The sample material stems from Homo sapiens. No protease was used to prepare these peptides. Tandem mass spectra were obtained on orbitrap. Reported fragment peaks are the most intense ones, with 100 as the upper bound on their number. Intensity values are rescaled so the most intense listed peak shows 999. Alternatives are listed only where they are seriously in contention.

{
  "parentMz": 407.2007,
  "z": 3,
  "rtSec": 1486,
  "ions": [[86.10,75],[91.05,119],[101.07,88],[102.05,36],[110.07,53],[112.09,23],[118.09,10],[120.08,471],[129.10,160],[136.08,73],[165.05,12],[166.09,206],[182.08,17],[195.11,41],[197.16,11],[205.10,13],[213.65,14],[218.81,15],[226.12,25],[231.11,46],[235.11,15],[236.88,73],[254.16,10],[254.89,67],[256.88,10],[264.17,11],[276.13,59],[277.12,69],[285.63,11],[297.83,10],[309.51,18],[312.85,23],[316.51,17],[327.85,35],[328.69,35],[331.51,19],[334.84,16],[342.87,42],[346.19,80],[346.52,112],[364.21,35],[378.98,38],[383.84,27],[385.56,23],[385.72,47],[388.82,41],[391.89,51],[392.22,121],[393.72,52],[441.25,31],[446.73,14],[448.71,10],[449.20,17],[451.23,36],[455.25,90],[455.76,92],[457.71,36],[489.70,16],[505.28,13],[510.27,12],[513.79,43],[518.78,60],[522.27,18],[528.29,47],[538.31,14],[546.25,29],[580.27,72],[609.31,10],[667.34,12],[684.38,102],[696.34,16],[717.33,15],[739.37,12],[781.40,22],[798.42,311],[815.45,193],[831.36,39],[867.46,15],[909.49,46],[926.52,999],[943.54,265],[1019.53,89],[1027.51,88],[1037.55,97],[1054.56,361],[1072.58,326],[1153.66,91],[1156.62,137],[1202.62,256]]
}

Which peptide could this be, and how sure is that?
KIM[Oxidation]NHEERF (98%)

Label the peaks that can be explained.
120.08: immonium F | 166.09: y1 | 86.10: immonium L/I | 580.27: y4 | 110.07: immonium H | 195.11: b3 2+ | 831.36: y6 | 457.71: y7-CH4SO 2+ | 102.05: immonium E | 451.23: y3 | 546.25: y8 2+ | 226.12: y3 2+ | 112.09: immonium R-NH3 | 489.70: y7 2+ | 717.33: y5